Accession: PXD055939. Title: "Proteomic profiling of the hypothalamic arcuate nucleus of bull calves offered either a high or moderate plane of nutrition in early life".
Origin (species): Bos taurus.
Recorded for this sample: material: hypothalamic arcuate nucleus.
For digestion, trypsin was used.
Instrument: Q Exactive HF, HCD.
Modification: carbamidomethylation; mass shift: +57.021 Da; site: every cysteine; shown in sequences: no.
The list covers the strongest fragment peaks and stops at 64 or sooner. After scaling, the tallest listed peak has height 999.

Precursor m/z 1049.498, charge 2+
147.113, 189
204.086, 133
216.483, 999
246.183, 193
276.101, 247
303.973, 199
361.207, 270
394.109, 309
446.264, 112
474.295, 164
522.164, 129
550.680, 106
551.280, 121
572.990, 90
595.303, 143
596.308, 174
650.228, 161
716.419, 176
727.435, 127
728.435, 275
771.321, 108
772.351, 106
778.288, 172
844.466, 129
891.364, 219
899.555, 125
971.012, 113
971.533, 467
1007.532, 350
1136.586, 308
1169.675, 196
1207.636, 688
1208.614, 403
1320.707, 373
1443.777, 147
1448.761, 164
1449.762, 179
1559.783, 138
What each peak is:
| m/z | ion |
|---|---|
| 1207.64 | y10 |
| 1320.71 | y11 |
| 1007.53 | y8 |
| 394.11 | b3 |
| 1136.59 | y9 |
| 361.21 | y3 |
| 276.10 | internal M(ox)Q |
| 891.36 | b7 |
| 246.18 | y2 |
| 147.11 | y1 |
| 1449.76 | y12 isotope |
| 716.42 | y6 |
| 778.29 | b6 |
| 474.30 | y4 |
| 1448.76 | y12 |
| 650.23 | b5 |
| 595.30 | y10-H2O++ |
| 1559.78 | y13-NH3 |
| 522.16 | b4 |
| 844.47 | y7 |
Candidates, best first:
1) DMM(ox)QQQLAEYQELLDVK (0.70)
2) DM(ox)MQQQLAEYQELLDVK (0.30)
Protein match: Lamin-B2 (LMNB2, F1MJI7)
Location: 369-385
Protein's organism: Bos taurus